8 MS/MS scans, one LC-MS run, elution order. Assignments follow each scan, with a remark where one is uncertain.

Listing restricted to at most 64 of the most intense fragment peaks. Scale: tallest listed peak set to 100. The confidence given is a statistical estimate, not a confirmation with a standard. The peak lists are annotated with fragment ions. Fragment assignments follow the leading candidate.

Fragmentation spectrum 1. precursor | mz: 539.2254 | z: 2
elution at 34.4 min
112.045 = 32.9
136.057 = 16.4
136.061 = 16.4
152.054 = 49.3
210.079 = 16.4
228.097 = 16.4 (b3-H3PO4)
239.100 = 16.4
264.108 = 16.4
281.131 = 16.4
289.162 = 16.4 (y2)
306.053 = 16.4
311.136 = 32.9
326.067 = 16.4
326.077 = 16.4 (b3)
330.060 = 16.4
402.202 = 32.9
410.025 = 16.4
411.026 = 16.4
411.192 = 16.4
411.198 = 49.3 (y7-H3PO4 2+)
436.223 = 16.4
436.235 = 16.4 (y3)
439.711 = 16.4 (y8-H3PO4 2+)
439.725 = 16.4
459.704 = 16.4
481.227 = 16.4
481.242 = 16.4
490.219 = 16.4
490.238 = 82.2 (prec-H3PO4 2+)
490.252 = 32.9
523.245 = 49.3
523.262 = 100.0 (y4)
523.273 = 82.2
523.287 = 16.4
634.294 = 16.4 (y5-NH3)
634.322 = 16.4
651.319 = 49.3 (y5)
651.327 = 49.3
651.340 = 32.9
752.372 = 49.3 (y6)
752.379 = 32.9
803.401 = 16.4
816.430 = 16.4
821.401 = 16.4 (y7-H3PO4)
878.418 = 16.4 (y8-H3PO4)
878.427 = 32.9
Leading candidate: TGS[Phospho]TQSFNR (confidence 95%)
Theoretical neutral mass: 1076.4288 Da | Neutral mass: 1076.436 Da | Order taken from the database: T1-S3, N8-R9

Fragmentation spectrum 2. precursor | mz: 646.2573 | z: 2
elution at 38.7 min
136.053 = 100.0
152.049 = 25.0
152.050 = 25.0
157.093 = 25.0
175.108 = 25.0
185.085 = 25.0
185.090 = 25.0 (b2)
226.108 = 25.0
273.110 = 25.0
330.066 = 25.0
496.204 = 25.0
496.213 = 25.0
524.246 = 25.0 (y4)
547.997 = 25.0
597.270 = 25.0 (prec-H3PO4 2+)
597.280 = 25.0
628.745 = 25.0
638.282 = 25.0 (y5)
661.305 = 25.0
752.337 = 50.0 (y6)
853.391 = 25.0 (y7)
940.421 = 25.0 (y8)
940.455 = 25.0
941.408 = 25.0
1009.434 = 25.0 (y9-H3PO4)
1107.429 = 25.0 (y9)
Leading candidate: SPS[Phospho]STNNSFDR (confidence 90%) or S[Phospho]PSSTNNSFDR (confidence 5%)
Theoretical neutral mass: 1290.4878 Da | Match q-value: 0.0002 | Neutral mass: 1290.500 Da | Order taken from the database: S1-P2, S8-R11

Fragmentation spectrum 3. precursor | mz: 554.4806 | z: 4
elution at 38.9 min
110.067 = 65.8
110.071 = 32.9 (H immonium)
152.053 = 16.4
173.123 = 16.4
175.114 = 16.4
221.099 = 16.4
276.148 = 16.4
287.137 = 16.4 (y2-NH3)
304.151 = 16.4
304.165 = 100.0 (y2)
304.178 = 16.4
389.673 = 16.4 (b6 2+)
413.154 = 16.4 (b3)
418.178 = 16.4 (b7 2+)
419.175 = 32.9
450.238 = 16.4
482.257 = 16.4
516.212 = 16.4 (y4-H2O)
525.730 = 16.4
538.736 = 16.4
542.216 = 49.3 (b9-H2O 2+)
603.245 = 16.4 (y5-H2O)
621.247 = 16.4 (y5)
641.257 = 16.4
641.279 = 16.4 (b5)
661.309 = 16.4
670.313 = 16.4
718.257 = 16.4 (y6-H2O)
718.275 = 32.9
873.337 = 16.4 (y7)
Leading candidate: HM[Oxidation]QEVHGVS[Phospho]IQHDSDDER (confidence 80%) or HM[Oxidation]QEVHGVSIQHDS[Phospho]DDER (confidence 10%)
Neutral mass: 2213.893 Da

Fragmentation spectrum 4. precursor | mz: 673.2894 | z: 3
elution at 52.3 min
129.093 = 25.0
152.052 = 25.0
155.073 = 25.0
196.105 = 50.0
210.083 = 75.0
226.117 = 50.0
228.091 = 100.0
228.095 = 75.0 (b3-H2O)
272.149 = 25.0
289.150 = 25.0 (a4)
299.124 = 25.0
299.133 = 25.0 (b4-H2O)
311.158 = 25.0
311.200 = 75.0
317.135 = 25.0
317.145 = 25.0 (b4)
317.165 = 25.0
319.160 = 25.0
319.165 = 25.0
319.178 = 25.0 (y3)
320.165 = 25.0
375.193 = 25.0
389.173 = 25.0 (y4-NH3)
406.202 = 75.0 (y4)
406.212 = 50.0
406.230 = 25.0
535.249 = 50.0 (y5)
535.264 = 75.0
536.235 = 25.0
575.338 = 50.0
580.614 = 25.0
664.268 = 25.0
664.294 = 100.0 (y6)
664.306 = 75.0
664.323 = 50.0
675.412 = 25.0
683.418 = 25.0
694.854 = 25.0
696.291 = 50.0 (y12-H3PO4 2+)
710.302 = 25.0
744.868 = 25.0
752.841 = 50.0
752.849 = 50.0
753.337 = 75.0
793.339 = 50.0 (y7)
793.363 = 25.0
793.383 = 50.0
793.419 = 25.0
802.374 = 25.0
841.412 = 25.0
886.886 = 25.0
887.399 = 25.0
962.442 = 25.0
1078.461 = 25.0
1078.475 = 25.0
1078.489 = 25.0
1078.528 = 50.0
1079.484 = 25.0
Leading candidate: GSTAVLSKS[Phospho]S[Phospho]FEEESGSR (confidence 55%) or GSTAVLS[Phospho]KS[Phospho]SFEEESGSR (confidence 15%) or GSTAVLS[Phospho]KSS[Phospho]FEEESGSR (confidence 10%) or none of these (confidence 20%)
Neutral mass: 2016.846 Da

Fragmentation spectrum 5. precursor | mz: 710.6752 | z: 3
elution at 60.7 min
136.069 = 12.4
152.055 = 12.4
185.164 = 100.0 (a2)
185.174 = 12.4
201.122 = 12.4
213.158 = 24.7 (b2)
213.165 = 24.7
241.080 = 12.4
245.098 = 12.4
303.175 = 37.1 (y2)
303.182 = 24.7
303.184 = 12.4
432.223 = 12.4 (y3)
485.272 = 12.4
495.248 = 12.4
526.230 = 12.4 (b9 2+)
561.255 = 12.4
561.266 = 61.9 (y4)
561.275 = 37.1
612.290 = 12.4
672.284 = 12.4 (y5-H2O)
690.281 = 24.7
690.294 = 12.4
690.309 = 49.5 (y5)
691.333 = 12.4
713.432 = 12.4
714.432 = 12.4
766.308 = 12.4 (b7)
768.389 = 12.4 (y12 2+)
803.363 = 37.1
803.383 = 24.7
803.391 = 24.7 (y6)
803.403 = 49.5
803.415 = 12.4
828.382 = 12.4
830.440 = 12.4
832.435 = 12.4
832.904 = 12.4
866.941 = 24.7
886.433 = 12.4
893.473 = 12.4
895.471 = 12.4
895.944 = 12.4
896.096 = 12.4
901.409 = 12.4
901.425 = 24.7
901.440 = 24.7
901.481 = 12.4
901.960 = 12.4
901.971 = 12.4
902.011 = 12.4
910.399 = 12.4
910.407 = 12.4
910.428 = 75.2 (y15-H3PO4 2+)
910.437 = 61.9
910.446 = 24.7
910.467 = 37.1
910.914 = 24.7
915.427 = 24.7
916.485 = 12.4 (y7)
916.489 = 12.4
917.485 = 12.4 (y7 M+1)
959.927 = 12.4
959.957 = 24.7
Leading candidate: VLS[Phospho]SQNGREYLLEEEQR (confidence 55%) or VLSS[Phospho]QNGREYLLEEEQR (confidence 45%)
Neutral mass: 2129.004 Da

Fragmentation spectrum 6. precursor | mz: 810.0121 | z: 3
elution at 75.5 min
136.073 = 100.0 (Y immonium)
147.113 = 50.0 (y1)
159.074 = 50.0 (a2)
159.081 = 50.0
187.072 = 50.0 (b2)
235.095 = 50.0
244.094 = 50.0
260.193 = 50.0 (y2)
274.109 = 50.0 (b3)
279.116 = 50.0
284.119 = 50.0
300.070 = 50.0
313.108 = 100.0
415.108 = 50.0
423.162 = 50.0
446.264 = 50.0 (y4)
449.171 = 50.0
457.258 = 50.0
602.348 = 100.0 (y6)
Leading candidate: DASGYDS[Phospho]DDSDFDDLKGVADLK (confidence 30%) or DAS[Phospho]GYDSDDSDFDDLKGVADLK (confidence 25%) or DASGYDSDDS[Phospho]DFDDLKGVADLK (confidence 25%) or DASGY[Phospho]DSDDSDFDDLKGVADLK (confidence 10%)
Neutral mass: 2427.014 Da

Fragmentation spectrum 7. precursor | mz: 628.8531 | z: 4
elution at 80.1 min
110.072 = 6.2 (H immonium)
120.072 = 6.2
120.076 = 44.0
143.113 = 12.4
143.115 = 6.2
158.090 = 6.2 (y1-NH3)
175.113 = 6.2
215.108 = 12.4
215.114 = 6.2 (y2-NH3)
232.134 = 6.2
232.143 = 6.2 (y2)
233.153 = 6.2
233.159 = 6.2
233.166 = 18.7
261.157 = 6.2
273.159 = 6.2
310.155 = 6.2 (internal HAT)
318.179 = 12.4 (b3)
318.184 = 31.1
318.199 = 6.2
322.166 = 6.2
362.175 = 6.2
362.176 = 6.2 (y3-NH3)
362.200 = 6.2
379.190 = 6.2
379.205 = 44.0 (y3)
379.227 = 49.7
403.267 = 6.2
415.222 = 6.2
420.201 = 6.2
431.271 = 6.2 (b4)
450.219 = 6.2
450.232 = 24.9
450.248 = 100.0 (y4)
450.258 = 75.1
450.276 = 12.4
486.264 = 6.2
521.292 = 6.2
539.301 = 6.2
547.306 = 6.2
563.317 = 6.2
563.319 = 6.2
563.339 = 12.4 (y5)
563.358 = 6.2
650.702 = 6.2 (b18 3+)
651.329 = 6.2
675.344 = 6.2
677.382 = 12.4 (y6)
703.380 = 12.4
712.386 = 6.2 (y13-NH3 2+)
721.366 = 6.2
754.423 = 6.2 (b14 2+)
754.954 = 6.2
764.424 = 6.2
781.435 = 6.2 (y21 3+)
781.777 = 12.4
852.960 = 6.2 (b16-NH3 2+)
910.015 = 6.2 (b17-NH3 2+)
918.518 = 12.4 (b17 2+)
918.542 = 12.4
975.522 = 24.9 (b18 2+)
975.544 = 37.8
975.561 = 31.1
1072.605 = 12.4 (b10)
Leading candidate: GLFIIDKEGVVQHATINNLAFGR (confidence 90%)
Theoretical neutral mass: 2511.3598 Da | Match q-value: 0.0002 | Neutral mass: 2511.383 Da | Order taken from the database: G1-L2, I5-V10, V11-A14, T15-N17, G22-R23

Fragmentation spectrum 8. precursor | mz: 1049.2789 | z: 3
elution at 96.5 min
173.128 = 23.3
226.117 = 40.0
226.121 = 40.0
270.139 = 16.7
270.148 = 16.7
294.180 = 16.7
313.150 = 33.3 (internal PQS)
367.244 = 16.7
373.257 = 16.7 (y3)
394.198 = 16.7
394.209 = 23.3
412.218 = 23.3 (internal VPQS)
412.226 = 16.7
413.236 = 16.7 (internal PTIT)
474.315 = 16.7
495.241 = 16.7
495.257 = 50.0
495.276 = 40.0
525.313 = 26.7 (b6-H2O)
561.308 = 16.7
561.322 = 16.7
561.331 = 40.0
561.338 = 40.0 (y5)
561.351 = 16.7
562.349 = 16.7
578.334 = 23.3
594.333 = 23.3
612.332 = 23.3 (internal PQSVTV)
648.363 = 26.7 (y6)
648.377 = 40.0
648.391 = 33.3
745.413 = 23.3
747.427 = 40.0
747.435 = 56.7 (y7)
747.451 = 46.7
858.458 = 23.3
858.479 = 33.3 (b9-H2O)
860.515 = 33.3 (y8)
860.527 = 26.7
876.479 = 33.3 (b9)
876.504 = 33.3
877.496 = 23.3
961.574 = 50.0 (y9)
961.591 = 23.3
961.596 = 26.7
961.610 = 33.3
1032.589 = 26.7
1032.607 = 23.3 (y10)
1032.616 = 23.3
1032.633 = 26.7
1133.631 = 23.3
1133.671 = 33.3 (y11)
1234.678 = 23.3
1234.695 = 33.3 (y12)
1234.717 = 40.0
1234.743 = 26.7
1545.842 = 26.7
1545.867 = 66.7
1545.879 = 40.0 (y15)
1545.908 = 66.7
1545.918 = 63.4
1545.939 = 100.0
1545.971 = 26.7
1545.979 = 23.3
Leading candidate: LLAGSTAYVPQSVTVLPTITTATLVSSTVVR (confidence 90%)
Theoretical neutral mass: 3144.7646 Da | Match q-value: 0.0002 | Neutral mass: 3144.815 Da | Order taken from the database: L1-V9, P10-L16, P17-I19, S27-T28, V29-R31

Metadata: Derived from Chlamydomonas reinhardtii. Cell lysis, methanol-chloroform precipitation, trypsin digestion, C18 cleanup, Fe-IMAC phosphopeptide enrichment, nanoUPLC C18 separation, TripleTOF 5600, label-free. Proteins were subjected to digestion with trypsin. For these measurements the instrument was TripleTOF 5600.